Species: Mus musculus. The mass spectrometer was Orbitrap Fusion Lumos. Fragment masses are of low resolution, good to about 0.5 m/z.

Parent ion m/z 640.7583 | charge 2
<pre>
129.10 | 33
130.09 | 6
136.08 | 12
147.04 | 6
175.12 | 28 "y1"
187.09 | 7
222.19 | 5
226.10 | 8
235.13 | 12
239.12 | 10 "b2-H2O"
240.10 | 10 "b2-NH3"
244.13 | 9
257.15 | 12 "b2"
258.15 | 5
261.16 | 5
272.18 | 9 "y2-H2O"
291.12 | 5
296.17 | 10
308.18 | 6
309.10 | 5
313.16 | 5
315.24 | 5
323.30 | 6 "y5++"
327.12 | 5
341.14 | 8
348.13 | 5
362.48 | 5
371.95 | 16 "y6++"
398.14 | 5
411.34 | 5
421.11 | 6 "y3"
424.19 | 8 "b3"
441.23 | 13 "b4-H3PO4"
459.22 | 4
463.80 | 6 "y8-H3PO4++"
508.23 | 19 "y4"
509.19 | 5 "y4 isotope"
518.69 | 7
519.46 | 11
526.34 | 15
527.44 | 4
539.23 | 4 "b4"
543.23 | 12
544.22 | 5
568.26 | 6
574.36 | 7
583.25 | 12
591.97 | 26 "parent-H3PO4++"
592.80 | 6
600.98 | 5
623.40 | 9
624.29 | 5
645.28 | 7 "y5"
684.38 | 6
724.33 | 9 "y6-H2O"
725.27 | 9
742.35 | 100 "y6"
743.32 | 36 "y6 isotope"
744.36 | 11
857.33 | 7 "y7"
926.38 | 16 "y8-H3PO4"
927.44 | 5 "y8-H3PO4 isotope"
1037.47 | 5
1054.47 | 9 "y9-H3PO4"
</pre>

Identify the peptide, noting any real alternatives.
KQS[Phospho]DPHSMDR
P(correct): 99%